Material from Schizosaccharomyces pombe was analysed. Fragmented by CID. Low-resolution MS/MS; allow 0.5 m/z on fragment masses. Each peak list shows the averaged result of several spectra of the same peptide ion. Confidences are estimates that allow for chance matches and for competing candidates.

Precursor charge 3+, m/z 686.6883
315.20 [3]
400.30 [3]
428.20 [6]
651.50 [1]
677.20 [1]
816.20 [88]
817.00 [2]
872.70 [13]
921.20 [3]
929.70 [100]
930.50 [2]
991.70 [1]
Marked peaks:
ion	m/z
b3	315.20
a4	400.30
b4	428.20
y15(2+)	816.20
y16(2+)	872.70
y17(2+)	929.70
Possible identities: {"SLNIPIALATSSDTHNFEK": 0.60}